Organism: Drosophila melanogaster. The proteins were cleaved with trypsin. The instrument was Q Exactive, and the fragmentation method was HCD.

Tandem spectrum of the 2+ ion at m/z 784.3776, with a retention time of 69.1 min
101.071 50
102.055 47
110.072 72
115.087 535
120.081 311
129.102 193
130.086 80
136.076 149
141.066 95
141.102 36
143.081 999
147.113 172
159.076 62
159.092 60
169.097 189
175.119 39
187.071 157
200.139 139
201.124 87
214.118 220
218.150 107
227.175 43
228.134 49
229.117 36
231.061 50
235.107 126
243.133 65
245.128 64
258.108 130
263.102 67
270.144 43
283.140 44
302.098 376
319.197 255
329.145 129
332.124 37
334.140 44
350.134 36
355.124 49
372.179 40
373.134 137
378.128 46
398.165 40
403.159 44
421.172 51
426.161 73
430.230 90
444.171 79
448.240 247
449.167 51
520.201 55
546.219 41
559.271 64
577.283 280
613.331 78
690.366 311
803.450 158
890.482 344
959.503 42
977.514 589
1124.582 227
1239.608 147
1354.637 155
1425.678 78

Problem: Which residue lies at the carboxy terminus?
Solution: K, that is, lysine.

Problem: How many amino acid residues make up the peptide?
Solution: Residue count: 15.

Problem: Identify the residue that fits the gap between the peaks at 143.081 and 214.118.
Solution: That is a gap of 71.037, so it matches alanine (A) (residue mass 71.037).

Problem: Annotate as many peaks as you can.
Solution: 143.081 [b2], 977.514 [y9], 115.087 [a2], 302.098 [ADD internal], 890.482 [y8], 120.081 [imm(F)], 690.366 [y6], 577.283 [y5], 319.197 [y3], 448.240 [y4], 1124.582 [y10], 214.118 [b3], 129.102 [y1-H2O], 147.113 [y1], 803.450 [y7], 187.071 [AD internal], 1354.637 [y12], 1239.608 [y11], 200.139 [y2-H2O], 373.134 [AADD internal], 258.108 [AAD internal], 329.145 [b4], 235.107 [FS internal], 218.150 [y2], 430.230 [y4-H2O], 201.124 [y2-NH3], 130.086 [y1-NH3], 444.171 [b5], 1425.678 [y13], 426.161 [b5-H2O], 263.102 [DF internal], 243.133 [LE internal], 559.271 [y5-H2O], 159.076 [AD-CO internal], 449.167 [ADDF internal], 231.061 [DD internal], 102.055 [imm(E)], 378.128 [DDF internal], 227.175 [LL internal], 959.503 [y9-H2O], 372.179 [LEE internal], 332.124 [DFS-H2O internal], 350.134 [DFS internal]

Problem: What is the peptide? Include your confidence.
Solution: AAADDFSSLLEETAK - confident, 99%